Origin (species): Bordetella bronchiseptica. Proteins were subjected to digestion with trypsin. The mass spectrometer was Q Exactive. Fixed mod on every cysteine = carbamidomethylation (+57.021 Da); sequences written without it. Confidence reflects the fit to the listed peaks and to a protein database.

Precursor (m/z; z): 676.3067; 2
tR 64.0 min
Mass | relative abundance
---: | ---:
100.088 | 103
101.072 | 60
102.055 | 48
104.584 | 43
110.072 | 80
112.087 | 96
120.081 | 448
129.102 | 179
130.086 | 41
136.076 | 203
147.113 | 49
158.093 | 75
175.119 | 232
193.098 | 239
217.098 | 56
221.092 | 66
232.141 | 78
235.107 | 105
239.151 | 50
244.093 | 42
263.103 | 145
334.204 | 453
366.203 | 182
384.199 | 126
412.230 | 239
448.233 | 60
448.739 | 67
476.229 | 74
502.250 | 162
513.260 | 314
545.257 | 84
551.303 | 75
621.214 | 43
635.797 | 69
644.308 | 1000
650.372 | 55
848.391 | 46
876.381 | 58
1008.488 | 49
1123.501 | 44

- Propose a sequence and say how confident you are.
  FDENDVRPM[Oxidation]GR (very strong, 99%)

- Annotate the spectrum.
  p-CH4SO²⁺ 644.308
y6-CH4SO²⁺ 334.204
Imm-F 120.081
y9-CH4SO²⁺ 513.260
y4-CH4SO 412.230
y1 175.119
y6²⁺ 366.203
b2 263.103
a2 235.107
Imm-R-NH3 112.087
y9²⁺ 545.257
y2 232.141
y1-NH3 158.093
y4 476.229
b7 876.381
Imm-E 102.055
a7 848.391
b5 621.214

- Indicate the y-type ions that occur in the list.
  y1, y2, y4, y6 and y9.